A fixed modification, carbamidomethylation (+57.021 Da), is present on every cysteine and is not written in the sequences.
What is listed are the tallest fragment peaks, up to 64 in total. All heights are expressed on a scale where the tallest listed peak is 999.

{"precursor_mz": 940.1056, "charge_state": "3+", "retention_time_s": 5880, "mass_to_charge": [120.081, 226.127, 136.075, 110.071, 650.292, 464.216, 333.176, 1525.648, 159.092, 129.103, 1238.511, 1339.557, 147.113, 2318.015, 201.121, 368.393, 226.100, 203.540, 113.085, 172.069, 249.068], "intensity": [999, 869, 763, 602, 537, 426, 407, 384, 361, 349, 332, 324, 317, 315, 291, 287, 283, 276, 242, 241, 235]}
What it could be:
1. LQEALDLYTVFGETDACELWMGEK, probability 90%
Mods: only the fixed ones; Formula: C125H188N28O42S2; Calculated monoisotopic mass: 2817.2877 Da; Mass error: +2.6 ppm; Intensity explained: 58%; Bond coverage: 6 of 23; Protein's organism: Homo sapiens; Order not fixed by the main ion series: L1-E13, D15-L19, G22-E23
Fragment ions: {"y1+": 147.11, "y3+": 333.18, "y4+": 464.22, "y5+": 650.29, "y10+": 1238.51, "y11+": 1339.56, "y1-H2O+": 129.10, "internal-TV": 201.12, "imm F": 120.08, "imm Y": 136.08, "imm W": 159.09}

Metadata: The sample material stems from Homo sapiens. Sample details: material: hemodialysis membrane eluate; clinical group: end stage renal disease; treatment: hemodialysis; extract: chaotropic buffer elution; time: day 9; method: Orbitrap Exploris 480 with FAIMS. The sample was digested using trypsin. Fragmentation method: HCD.